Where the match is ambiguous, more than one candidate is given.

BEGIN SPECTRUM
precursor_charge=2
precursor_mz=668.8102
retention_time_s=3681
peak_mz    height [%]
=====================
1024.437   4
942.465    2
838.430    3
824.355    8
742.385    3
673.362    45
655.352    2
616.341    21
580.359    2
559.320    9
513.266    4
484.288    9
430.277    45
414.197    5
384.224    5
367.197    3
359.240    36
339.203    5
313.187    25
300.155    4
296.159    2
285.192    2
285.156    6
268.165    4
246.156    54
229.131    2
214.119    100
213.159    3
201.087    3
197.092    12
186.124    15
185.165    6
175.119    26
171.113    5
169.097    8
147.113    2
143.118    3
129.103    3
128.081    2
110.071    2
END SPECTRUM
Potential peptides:
1. VNVAEC(triox)GGEALAR 90%
Mods: trioxidation on C6 | Elemental formula: C52H89N17O22S | Calculated monoisotopic mass: 1335.6089 Da | Precursor mass error: -2.3 ppm | Neutral mass: 1335.606 Da | Residues the ladder does not order: V1-N2
Assignments:
internal VA-28	143.118
internal VA	171.113
y1	175.119
a2	186.124
b2-17	197.092
internal AE	201.087
b2	214.119
y2-17	229.131
y2	246.156
internal NVA	285.156
a3	285.192
b3-17	296.159
internal VAE	300.155
b3	313.187
y3	359.240
b4-17	367.197
b4	384.224
internal NVAE	414.197
y4	430.277
b5	513.266
y5	559.320
y6	616.341
y7-18	655.352
y7	673.362
y8	824.355
y10	1024.437

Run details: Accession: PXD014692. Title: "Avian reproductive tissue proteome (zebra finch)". Material from Taeniopygia guttata was analysed. Sample details: run type: fraction series; extract: RIPA buffer protein extract, SDS-PAGE in-gel tryptic digest. Proteolysis was carried out with trypsin. Setup: Q Exactive, HCD.